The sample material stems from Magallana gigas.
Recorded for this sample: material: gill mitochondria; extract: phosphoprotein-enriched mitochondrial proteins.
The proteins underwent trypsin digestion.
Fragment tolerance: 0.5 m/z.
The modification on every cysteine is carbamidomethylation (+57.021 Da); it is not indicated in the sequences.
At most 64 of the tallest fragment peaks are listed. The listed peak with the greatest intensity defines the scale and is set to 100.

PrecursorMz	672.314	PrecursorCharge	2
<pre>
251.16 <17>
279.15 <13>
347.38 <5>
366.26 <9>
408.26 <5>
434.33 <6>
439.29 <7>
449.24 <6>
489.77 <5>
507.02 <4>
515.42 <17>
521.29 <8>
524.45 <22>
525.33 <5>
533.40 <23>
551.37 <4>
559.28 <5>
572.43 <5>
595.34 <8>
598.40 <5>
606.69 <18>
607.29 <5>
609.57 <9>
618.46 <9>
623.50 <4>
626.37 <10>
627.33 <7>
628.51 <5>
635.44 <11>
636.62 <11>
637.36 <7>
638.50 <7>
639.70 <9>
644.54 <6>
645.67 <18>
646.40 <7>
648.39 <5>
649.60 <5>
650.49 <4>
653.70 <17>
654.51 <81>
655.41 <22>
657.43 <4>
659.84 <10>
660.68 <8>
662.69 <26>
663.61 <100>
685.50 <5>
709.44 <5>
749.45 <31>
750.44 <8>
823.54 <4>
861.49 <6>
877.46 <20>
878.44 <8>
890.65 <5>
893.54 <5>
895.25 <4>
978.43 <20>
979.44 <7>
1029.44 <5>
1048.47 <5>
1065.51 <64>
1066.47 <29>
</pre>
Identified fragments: 347.38: y3, 434.33: y4, 521.29: y5, 635.44: y6, 749.45: y7, 877.46: y8, 978.43: y9, 489.77: y9^2+, 1065.51: y10, 533.40: y10^2+, 279.15: b2, 366.26: b3, 595.34: b5, 709.44: b6, 1048.47: y10-17, 524.45: y10-18^2+, 449.24: b4-18, 251.16: a2, 663.61: prec-18^2+, 750.44: y7 M+1, 878.44: y8 M+1
Possible identities:
1. MFSTQNNSSSLK, secure
Modified residues: none
Elemental formula: C55H90N16O21S
Calculated mass: 1342.6187 Da
Explained intensity: 47%
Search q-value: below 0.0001
Order not fixed by the main ion series: M1-F2, S10-K12